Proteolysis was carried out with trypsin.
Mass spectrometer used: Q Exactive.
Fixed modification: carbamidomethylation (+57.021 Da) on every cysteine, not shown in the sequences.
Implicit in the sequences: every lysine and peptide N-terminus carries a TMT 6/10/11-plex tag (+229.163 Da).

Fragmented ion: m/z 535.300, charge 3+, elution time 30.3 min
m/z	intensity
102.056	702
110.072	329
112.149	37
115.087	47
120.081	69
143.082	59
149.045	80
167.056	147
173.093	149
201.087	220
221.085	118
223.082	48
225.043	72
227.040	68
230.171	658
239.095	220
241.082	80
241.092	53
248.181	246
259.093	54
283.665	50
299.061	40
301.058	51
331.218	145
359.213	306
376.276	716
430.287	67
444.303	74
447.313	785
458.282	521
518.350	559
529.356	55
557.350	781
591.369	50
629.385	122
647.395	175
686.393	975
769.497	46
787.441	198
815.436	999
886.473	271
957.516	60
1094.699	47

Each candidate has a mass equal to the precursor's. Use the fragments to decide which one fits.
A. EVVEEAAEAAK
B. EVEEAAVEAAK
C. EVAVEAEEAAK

Final answer: A, EVVEEAAEAAK.

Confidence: very high, 99%
Peak assignments: b5 = 815.436, b4 = 686.393, y2 = 447.313, b3 = 557.350, y1 = 376.276, immonium E = 102.056, tag ion = 230.171, y3 = 518.350, b2 = 458.282, b1 = 359.213, b6 = 886.473, int EA = 201.087, a5 = 787.441, y4 = 647.395, int EA-CO = 173.093, a1 = 331.218, y4-H2O = 629.385, int EE-H2O = 241.082, a2 = 430.287, b7 = 957.516, int AA = 143.082, a3 = 529.356, int EE = 259.093, int AA-CO = 115.087